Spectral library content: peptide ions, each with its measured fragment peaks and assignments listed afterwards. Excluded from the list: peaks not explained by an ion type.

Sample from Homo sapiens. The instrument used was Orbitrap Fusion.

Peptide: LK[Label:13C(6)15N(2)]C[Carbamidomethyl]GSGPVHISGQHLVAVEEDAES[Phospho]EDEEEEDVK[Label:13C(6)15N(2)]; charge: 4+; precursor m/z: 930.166
(137.1144, 1000) [y1-H2O],(155.1244, 316) [y1],(236.1816, 111) [y2-H2O],(241.0775, 157) [internal EE-H2O],(245.0727, 176) [internal ED],(250.1982, 215) [b2],(254.1921, 362) [y2],(259.0905, 118) [internal EE],
(356.1025, 142) [internal EED-H2O],(369.2188, 322) [y3],(374.1157, 146) [internal EED],(472.7379, 216) [b9++],(489.5799, 215) [b14+++],(498.2575, 275) [y4],(527.2746, 142) [b15+++],(560.2957, 171) [b16+++],
(583.9711, 289) [b17+++],(584.3043, 415) [b17+++ M+1],(609.2729, 191) [y5-H2O],(627.2972, 331) [y5],(733.8594, 369) [b14++],(741.3607, 403) [b21+++],(756.3354, 286) [y6],(790.4018, 397) [b15++],
(839.9324, 465) [b16++],(875.4500, 585) [b17++],(885.3839, 268) [y7],(886.3733, 147) [y7 M+1],(905.6520, 141) [prec-H3PO4++++],(924.9792, 368) [b18++],(1000.3997, 529) [y8],(1102.5127, 133) [b21-H2O++],
(1111.5397, 410) [b21++],(1112.0251, 413) [b21++ M+1],(1147.0463, 240) [b22++],(1198.4514, 339) [y10-H3PO4],(1327.5059, 185) [y11-H3PO4]
Probability correct: 0.99

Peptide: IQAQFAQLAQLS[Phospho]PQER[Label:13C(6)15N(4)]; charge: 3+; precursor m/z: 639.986
(120.0799, 281) [immonium F],(185.1250, 460) [y1],(242.1482, 486) [b2],(442.2299, 305) [y3],(539.2706, 871) [y4],(588.3067, 380) [b5],(608.3023, 447) [y5-H3PO4],(706.2643, 324) [y5],
(721.3740, 1000) [y6-H3PO4],(770.3780, 319) [b7-NH3],(787.3975, 754) [b7],(849.4327, 568) [y7-H3PO4],(920.4733, 437) [y8-H3PO4]
Probability correct: 0.99